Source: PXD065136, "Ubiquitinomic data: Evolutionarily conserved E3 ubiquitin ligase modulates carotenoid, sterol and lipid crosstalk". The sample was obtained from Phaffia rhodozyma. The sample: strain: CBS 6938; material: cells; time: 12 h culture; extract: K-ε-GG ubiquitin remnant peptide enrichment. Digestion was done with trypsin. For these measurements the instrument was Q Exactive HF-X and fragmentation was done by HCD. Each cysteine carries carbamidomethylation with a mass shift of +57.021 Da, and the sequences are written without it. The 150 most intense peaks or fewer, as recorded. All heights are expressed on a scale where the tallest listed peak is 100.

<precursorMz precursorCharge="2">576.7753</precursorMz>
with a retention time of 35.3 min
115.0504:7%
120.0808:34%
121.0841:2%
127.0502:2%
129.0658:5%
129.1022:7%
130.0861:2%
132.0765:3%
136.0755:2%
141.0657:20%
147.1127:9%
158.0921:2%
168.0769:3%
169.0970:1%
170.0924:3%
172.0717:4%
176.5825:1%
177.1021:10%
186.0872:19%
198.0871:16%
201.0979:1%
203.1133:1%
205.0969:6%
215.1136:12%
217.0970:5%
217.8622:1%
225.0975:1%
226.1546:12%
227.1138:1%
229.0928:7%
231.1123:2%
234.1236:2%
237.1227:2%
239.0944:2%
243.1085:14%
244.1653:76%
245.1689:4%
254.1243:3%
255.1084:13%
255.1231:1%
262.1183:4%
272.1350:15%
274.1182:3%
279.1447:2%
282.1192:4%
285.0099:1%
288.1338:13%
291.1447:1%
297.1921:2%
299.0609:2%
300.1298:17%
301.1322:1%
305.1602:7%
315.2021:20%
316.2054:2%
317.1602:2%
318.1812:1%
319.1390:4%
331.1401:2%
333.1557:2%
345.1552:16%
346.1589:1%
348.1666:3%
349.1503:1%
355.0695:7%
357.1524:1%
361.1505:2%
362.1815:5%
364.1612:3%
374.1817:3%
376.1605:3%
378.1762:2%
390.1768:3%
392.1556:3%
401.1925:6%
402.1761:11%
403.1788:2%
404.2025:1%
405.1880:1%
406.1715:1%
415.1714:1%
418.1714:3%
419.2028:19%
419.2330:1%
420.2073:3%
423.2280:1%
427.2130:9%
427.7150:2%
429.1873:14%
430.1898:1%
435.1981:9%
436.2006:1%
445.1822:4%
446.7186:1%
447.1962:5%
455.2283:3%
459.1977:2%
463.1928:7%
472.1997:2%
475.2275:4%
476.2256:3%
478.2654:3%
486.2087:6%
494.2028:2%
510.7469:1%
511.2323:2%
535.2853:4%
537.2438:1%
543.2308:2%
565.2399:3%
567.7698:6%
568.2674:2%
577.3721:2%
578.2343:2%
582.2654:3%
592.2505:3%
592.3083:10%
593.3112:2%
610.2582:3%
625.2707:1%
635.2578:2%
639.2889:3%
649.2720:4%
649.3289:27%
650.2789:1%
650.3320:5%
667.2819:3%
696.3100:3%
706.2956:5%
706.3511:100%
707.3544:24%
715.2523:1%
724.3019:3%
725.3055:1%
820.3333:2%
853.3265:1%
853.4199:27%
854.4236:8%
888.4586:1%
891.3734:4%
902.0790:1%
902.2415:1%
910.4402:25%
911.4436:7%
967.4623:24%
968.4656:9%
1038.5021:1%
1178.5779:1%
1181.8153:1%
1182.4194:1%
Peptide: GGAGGFGGGGYAPK
ID confidence: 0.99
Mods: none
Molecular formula: C51H73N15O16
Calculated monoisotopic mass: 1151.5360 Da
Precursor mass error: +0.1 ppm
Intensity explained: 70%
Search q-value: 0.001
Protein match: Zinc knuckle domain protein (A0A0F7SHP6)
Protein's organism: Phaffia rhodozyma
Peptide ends: one end was not made by the enzyme
Order taken from the database: none
Marked peaks: 706.3511 [y8]; 244.1653 [y2]; 120.0808 [imm(F)]; 853.4199 [y9]; 649.3289 [y7]; 910.4402 [y10]; 967.4623 [y11]; 707.3544 [y8 iso1]; 315.2021 [y3]; 186.0872 [b3]; 419.2028 [a6]; 300.1298 [b5]; 272.1350 [a5]; 429.1873 [b6-H2O]; 243.1085 [b4]; 215.1136 [a4]; 226.1546 [y2-H2O]; 592.3083 [y6]; 177.1021 [GF-CO internal]; 147.1127 [y1]; 427.2130 [y9^2]; 968.4656 [y11 iso1]; 854.4236 [y9 iso1]; 229.0928 [GGGG internal]; 911.4436 [y10 iso1]; 129.1022 [y1-H2O]; 115.0504 [b2]; 567.7698 [precursor-H2O^2]; 205.0969 [GF internal]; 486.2087 [b7-H2O]; 129.0658 [GA internal]; 447.1962 [b6]; 650.3320 [y7 iso1]; 172.0717 [GGG internal]; 245.1689 [y2 iso1]; 262.1183 [GGF internal]; 891.3734 [b12-H2O]; 282.1192 [b5-H2O]; 535.2853 [y5]; 319.1390 [GGFG internal]; 168.0769 [b3-H2O]; 478.2654 [y4]; 420.2073 [a6 iso1]; 130.0861 [y1-NH3]; 158.0921 [a3]; 568.2674 [precursor-H2O^2 iso1]; 136.0755 [imm(Y)]; 121.0841 [imm(F) iso1]; 820.3333 [b11-H2O]; 297.1921 [y3-H2O]; 543.2308 [b8-H2O]; 593.3112 [y6 iso1]; 316.2054 [y3 iso1]; 427.7150 [y9^2 iso1]; 333.1557 [AGGF internal]; 430.1898 [b6-H2O iso1]; 225.0975 [b4-H2O]; 349.1503 [GGYA internal]; 1038.5021 [y12]; 301.1322 [b5 iso1]; 169.0970 [AP internal]